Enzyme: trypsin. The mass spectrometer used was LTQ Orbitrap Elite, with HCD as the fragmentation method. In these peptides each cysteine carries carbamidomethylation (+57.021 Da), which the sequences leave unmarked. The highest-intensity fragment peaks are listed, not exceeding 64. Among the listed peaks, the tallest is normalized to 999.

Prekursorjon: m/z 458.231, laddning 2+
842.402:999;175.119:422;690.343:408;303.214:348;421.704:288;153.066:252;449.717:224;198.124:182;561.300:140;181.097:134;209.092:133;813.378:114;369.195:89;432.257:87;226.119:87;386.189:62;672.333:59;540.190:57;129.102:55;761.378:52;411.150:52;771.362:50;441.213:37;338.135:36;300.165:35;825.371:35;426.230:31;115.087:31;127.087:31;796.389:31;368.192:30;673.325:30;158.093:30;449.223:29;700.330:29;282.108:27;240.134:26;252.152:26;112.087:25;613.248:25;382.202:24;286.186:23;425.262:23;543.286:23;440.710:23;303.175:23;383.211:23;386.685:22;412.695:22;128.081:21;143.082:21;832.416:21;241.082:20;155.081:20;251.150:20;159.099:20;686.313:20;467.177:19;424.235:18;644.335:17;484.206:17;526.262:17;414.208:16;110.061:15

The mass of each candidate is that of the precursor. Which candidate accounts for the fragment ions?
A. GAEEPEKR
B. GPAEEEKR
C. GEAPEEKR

The answer is B. Totals of matched b and y ions: 5 for A, 10 for B and 6 for C.

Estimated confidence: 99%
Matched peaks: 112.087 -> imm R-NH3; 127.087 -> a2+; 155.081 -> b2+; 158.093 -> y1-NH3+; 175.119 -> y1+; 198.124 -> a3+; 226.119 -> b3+; 286.186 -> y2-NH3+; 303.214 -> y2+; 432.257 -> y3+; 449.223 -> precursor-H2O++; 449.717 -> precursor-NH3++; 484.206 -> b5+; 543.286 -> y4-H2O+; 561.300 -> y4+; 613.248 -> b6+; 672.333 -> y5-H2O+; 690.343 -> y5+; 761.378 -> y6+